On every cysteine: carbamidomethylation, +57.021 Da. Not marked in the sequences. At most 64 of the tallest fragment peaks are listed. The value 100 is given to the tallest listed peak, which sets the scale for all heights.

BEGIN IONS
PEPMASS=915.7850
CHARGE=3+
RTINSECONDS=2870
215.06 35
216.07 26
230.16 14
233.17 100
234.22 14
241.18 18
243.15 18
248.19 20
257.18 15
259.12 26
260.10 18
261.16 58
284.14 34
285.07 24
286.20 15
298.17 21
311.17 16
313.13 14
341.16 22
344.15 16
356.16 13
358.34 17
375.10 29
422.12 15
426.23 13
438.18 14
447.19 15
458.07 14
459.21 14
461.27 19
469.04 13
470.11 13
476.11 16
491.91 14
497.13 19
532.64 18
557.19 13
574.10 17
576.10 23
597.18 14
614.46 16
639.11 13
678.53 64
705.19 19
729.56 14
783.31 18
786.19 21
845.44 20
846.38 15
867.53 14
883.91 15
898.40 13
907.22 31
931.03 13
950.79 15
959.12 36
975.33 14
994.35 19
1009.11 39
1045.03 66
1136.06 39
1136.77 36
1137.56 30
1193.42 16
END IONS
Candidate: M[Oxidation]INTPWYEEPIPFHEAAEIGTRK
Conf.: highly likely
Calculated monoisotopic mass: 2744.3268 Da; Share of listed intensity explained: 30%; Cleavages seen: 8 of 22; Protein: Stage IV sporulation protein A (spoIVA, P35149); Protein's organism: Bacillus subtilis
Assignments:
mz,ion
461.27,y4
845.44,y8
678.53,y12++
783.31,y14++
994.35,y17++
1136.06,y19++
261.16,b2
375.10,b3
476.11,b4
950.79,b15++
243.15,b2-H2O
459.21,b4-NH3
233.17,a2

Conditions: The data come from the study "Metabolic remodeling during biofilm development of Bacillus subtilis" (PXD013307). Origin (species): Bacillus subtilis subsp. subtilis NCIB 3610 = ATCC 6051 = DSM 10. Recorded for this sample: strain: NCIB 3610; material: pellicle biofilm cells; time: 32 h. The proteins underwent trypsin digestion. Method used for fragmentation: HCD. Fragment m/z values are accurate only to about 0.5.